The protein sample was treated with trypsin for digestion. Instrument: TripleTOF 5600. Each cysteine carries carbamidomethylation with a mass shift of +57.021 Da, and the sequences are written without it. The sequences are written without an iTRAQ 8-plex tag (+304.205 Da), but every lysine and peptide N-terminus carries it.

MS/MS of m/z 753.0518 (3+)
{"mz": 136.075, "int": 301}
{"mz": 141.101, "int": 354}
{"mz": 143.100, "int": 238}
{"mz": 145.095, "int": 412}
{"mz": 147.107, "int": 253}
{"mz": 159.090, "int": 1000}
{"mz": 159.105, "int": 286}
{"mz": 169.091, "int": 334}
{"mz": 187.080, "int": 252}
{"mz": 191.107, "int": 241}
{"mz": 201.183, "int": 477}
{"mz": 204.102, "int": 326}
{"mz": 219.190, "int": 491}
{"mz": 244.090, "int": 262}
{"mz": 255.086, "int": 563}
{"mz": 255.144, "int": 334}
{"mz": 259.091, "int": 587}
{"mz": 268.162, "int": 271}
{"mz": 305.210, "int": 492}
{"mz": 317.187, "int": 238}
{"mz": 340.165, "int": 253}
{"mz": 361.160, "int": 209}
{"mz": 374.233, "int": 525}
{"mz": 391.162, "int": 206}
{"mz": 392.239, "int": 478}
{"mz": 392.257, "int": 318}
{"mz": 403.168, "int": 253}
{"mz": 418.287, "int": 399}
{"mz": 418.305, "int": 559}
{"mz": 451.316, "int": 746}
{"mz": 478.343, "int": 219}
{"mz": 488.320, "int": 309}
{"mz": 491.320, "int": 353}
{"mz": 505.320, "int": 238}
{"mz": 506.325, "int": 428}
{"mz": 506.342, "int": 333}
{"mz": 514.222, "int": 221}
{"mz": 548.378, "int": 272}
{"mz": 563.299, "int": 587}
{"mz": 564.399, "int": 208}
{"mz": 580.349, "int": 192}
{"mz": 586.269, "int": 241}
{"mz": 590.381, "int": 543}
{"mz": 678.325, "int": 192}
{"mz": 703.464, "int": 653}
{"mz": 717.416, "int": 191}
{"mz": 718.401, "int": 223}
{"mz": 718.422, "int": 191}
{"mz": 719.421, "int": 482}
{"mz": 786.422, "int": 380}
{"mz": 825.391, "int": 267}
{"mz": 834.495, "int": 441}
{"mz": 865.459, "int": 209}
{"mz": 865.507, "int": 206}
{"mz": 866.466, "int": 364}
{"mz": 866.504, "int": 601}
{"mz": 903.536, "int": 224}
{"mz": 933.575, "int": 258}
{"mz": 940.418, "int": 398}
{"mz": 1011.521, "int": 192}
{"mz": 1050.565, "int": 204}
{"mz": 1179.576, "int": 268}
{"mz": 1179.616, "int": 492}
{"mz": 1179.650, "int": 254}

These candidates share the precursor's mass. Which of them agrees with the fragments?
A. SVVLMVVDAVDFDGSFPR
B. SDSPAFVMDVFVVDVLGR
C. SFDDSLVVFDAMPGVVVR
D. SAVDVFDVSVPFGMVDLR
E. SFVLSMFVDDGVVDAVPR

SVVLMVVDAVDFDGSFPR, labeled A. Compare the matched b and y ions: 10 for A, 1 for B, 1 for C, 1 for D and 1 for E.

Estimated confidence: 0.99
Fragment ions: 255.144: y2-NH3; 305.210: intact tag; 392.239: b1; 491.320: b2; 563.299: y5; 590.381: b3; 678.325: y6; 703.464: b4; 825.391: y7; 834.495: b5; 933.575: b6; 940.418: y8